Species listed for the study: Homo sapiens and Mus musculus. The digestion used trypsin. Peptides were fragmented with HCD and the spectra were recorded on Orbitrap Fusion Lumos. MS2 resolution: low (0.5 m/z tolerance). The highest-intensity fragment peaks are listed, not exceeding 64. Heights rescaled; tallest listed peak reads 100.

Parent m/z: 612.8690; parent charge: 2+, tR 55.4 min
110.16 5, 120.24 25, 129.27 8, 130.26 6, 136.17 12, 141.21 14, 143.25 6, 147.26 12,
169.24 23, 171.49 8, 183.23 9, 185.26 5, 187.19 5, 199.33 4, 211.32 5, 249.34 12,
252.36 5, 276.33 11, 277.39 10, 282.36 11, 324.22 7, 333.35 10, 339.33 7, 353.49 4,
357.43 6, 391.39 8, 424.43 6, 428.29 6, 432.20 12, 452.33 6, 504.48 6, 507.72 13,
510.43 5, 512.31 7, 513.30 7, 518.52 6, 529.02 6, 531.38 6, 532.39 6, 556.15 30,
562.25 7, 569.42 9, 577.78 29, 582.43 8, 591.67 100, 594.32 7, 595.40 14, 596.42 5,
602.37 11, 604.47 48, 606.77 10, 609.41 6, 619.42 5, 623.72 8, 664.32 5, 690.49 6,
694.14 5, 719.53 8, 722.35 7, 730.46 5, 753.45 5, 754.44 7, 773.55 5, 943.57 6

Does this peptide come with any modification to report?
Yes (carbamylation on K6).

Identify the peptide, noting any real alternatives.
1) APIGLK[+43.0058]AVVGEK, probability 0.90

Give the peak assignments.
y(1) 147.26, y(2) 276.33, y(3) 333.35, y(5) 531.38, y(6) 602.37, y(7) 773.55, y(10)^2 529.02, y(11)^2 577.78, b(2) 169.24, b(3) 282.36, b(4) 339.33, b(5) 452.33, y(1)-H2O 129.27, a(2) 141.21, a(5) 424.43

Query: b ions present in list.
b2, b3, b4 and b5.

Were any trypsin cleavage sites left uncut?
The peptide contains none.